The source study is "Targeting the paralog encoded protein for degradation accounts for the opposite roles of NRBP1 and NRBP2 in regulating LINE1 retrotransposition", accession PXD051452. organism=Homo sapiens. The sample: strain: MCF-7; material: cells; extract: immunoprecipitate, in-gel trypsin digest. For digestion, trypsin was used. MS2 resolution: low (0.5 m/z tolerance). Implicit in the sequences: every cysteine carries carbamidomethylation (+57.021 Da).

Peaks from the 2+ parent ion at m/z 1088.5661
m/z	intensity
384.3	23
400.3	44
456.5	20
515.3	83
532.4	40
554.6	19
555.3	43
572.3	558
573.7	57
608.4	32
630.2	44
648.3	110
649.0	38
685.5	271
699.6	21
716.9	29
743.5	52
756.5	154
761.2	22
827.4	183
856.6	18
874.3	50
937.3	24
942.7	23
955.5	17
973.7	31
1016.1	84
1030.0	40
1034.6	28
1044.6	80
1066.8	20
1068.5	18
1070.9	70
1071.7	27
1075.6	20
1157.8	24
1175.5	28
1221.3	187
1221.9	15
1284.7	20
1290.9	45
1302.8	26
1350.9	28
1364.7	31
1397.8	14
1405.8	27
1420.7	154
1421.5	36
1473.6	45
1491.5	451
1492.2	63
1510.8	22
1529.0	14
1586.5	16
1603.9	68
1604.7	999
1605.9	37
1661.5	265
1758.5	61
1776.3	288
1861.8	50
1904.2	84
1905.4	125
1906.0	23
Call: (+26.02)-ETYEVLLSFIQAALGDQPR
Estimated confidence: 0.90
Other contenders: none
Calculated mass: 2175.1212 Da | Share of listed intensity explained: 61% | Cleavages seen: 12 of 18 | From protein: U5 small nuclear ribonucleoprotein 200 kDa helicase (SNRNP200, O75643) | Protein positions: 111-129 | Species: Homo sapiens | Observed mass: 2175.118 Da
Interpreted peaks:
ion	m/z
y3	400.3
y4	515.3
y5	572.3
y6	685.5
y7	756.5
y8	827.4
y9	955.5
y10	1068.5
y11^2	608.4
y12	1302.8
b5	648.3
b6	761.2
b7	874.3
b12	1420.7
b13	1491.5
b14	1604.7
y5-NH3	555.3
y9-H2O	937.3
y12-H2O	1284.7
y14-H2O	1510.8
b5-H2O	630.2
b6-H2O	743.5
b7-H2O	856.6
b12 isotope	1421.5
b14 isotope	1605.9